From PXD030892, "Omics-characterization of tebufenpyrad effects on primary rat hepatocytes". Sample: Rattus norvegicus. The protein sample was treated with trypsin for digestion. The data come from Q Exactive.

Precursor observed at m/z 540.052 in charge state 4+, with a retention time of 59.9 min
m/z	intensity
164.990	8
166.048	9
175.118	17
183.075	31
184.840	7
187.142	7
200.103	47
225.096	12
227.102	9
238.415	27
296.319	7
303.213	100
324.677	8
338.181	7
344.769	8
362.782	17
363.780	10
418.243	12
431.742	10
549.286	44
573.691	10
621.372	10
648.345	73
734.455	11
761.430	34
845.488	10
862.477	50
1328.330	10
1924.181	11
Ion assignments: y1 175.12 | y2 303.21 | y3 418.24 | y4 549.29 | y5 648.35 | y5^2 324.68 | y6 761.43 | y7 862.48 | y7^2 431.74 | b2 200.10 | b2-NH3 183.08 | internal SH 225.10 | internal ISH 338.18
Possible peptides:
1. AQGLISHIIYAQTLVMDKR (90%)
Modified residues: none | Explained intensity: 72% | Backbone bonds with an ion: 8 of 18 | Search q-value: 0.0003 | Taxon: Rattus norvegicus | Neutral mass: 2156.179 Da